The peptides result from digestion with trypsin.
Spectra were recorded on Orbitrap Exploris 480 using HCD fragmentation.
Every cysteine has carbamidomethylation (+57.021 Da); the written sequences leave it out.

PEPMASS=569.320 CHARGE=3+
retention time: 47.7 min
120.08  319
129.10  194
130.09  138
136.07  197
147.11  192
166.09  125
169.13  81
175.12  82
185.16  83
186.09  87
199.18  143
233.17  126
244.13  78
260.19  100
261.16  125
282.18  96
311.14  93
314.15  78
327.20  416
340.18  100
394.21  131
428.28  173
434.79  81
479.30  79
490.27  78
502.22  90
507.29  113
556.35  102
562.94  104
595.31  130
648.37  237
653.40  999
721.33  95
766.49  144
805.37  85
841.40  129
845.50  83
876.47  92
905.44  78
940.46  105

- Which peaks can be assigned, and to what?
  147.11 (y1) | 260.19 (y2) | 428.28 (y4) | 556.35 (y6) | 653.40 (y7) | 327.20 (y7 2+) | 766.49 (y8) | 186.09 (b2) | 314.15 (b3) | 502.22 (b5) | 841.40 (b8) | 940.46 (b9) | 129.10 (y1-H2O) | 130.09 (y1-NH3) | 282.18 (int. PAI) | 340.18 (int. PEL) | 394.21 (int. PGAPA)

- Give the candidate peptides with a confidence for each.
  GQQSTPELVIPGAPAIK - 99%

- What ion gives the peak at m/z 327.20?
  m/z 327.20: y7 2+, the last 7 residues (PGAPAIK), charge 2+.

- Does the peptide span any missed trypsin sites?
  Zero.

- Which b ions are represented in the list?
  b2, b3, b5, b8 and b9.